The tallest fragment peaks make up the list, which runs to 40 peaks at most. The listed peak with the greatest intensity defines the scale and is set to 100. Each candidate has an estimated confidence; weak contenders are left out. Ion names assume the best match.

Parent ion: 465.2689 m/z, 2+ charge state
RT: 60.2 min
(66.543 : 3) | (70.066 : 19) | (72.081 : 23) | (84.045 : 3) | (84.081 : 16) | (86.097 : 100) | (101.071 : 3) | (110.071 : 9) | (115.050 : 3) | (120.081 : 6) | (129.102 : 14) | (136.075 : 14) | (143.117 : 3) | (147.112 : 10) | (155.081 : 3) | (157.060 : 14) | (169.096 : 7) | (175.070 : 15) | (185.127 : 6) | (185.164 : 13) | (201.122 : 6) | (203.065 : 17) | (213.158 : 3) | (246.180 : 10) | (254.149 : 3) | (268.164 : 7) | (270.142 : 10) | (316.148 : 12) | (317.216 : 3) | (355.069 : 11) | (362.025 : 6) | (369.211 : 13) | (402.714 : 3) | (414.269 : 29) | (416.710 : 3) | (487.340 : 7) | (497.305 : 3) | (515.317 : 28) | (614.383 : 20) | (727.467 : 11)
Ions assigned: 147.112: y1, 246.180: y2, 317.216: y3, 414.269: y4, 515.317: y5, 614.383: y6, 727.467: y7, 203.065: b2, 316.148: b3, 129.102: y1-H2O, 497.305: y5-H2O, 175.070: a2, 169.096: int PA, 185.164: int LV-CO, 201.122: int VT, 213.158: int LV, 268.164: int PAV, 270.142: int TPA, 369.211: int VTPA, 70.066: immonium P, 72.081: immonium V, 84.081: immonium K-NH3, 86.097: immonium L/I
Suggested sequence: SDLVTPAVK
Match probability: 99%
Modified residues: none; Elemental formula: C41H72N10O14; Explained intensity: 79%; Bond coverage: 7 of 8; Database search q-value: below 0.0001; Protein match: Homothallic switching endonuclease (HO, P09932); Position in protein: 202-210; Protein's organism: Saccharomyces cerevisiae; Order not shown by the fragments: S1-D2

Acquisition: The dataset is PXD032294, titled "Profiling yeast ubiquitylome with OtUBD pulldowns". The origin of the sample is Saccharomyces cerevisiae. Digestion enzyme: trypsin. Instrument used: Q Exactive.